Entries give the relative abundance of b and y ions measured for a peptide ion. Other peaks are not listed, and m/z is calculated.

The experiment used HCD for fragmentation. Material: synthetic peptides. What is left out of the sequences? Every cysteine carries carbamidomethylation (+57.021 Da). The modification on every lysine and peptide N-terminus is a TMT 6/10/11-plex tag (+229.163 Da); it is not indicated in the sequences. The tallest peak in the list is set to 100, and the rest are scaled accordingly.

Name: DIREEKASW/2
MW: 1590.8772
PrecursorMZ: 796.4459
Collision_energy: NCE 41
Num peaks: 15
205.097 6 y1+
292.129 5 y2+
345.197 62 b1+
458.281 18 b2+
567.809 4 y7++
614.382 15 b3+
615.366 13 b6++
624.351 100 y8++
650.885 5 b7++
720.424 15 y4+
743.425 8 b4+
849.467 13 y5+
872.468 32 b5+
978.509 20 y6+
1247.695 29 y8+

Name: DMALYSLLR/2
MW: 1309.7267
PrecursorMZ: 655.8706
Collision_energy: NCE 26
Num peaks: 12
175.119 100 y1+
345.197 56 b1+
476.238 16 b2+
488.319 10 y4+
660.359 28 b4+
764.466 18 y6+
823.422 25 b5+
835.504 15 y7+
910.454 32 b6+
966.544 45 y8+
1023.538 45 b7+
1136.622 53 b8+

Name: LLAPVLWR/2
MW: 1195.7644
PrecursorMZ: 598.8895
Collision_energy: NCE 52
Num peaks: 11
175.119 61 y1+
343.254 87 b1+
361.198 12 y2+
456.338 77 b2+
474.282 5 y3+
527.375 100 b3+
624.428 7 b4+
670.404 6 y5+
723.497 7 b5+
741.441 3 y6+
854.525 3 y7+

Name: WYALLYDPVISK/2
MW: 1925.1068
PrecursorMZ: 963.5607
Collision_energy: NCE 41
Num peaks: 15
376.276 33 y1+
416.250 76 b1+
463.308 58 y2+
576.392 35 y3+
579.313 72 b2+
650.350 100 b3+
675.460 5 y4+
763.434 68 b4+
772.513 77 y5+
876.518 29 b5+
887.540 7 y6+
1039.581 4 b6+
1050.603 4 y7+
1154.608 19 b7+
1163.687 3 y8+

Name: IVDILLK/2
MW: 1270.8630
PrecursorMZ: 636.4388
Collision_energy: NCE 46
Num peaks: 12
343.254 38 b1+
376.276 32 y1+
442.323 12 b2+
489.360 22 y2+
557.350 100 b3+
602.444 14 y3+
670.434 25 b4+
715.528 11 y4+
783.518 14 b5+
830.555 5 y5+
896.602 2 b6+
929.623 6 y6+

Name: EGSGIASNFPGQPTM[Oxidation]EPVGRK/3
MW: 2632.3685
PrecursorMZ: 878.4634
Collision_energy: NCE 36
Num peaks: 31
266.692 2 y2++
295.203 5 y3++
359.213 30 b1+
376.276 21 y1+
393.263 44 y5++
416.234 15 b2+
457.785 7 y6++
503.266 15 b3+
531.302 2 y7++
532.377 1 y2+
560.288 40 b4+
589.398 7 y3+
630.353 19 y9++
673.372 64 b5+
694.382 1 y10++
722.893 2 y11++
744.409 51 b6+
771.419 15 y12++
785.519 37 y5+
831.441 32 b7+
844.953 2 y13++
945.484 100 b8+
1061.598 1 y7+
1092.552 70 b9+
1162.645 4 y8+
1189.605 4 b10+
1246.627 11 b11+
1259.698 16 y9+
1374.685 16 b12+
1444.778 2 y11+
1541.831 6 y12+

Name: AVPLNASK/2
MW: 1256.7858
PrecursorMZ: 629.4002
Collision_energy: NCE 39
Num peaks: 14
301.207 100 b1+
376.276 16 y1+
400.276 81 b2+
429.766 2 y6++
463.308 20 y2+
497.328 3 b3+
534.345 13 y3+
610.413 5 b4+
648.388 21 y4+
724.456 5 b5+
761.472 8 y5+
795.493 4 b6+
858.525 86 y6+
957.593 8 y7+

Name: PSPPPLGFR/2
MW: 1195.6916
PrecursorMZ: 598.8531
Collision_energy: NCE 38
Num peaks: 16
175.119 100 y1+
322.187 4 y2+
327.223 4 b1+
343.703 4 y6++
379.209 8 y3+
392.229 6 y7++
414.255 92 b2+
492.293 3 y4+
511.308 11 b3+
589.346 24 y5+
608.361 3 b4+
686.398 16 y6+
783.451 58 y7+
818.497 16 b6+
870.483 17 y8+
875.519 19 b7+

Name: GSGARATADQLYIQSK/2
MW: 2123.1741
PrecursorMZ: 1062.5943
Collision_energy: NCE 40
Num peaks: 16
287.192 5 b1+
376.276 54 y1+
463.308 42 y2+
502.282 7 b4+
508.770 20 b9++
572.799 15 b10++
591.366 26 y3+
629.341 17 b11++
658.383 9 b5+
704.450 14 y4+
710.873 12 b12++
867.514 11 y5+
901.505 6 b8+
1016.532 100 b9+
1108.656 13 y7+
1144.591 6 b10+

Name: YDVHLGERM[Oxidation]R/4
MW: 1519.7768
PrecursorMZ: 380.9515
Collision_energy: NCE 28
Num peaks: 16
175.119 4 y1+
239.631 2 y3++
305.492 64 y7+++
332.663 17 y5++
338.515 85 y8+++
372.698 18 b4++
389.205 60 y6++
393.234 8 b1+
400.551 2 b8+++
429.240 2 b5++
457.735 22 y7++
507.269 4 y8++
508.260 100 b2+
522.272 1 b7++
564.783 1 y9++
607.329 19 b3+

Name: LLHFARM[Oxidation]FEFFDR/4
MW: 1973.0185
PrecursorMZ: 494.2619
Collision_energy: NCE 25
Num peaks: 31
175.119 23 y1+
219.111 2 y3++
290.146 5 y2+
292.645 4 y4++
297.202 68 b3++
323.206 2 b6+++
343.254 14 b1+
370.736 10 b4++
372.218 3 b7+++
406.255 2 b5++
421.241 5 b8+++
437.214 22 y3+
456.338 79 b2+
461.217 3 y10+++
464.255 42 b9+++
484.306 2 b6++
506.903 9 y11+++
513.278 8 b10+++
557.823 1 b7++
582.269 4 y8++
584.283 33 y4+
593.397 22 b3+
600.643 20 b12+++
617.787 44 y9++
631.357 3 b8++
691.322 100 y10++
695.879 21 b9++
713.325 4 y5+
759.851 4 y11++
769.413 12 b10++
860.394 2 y6+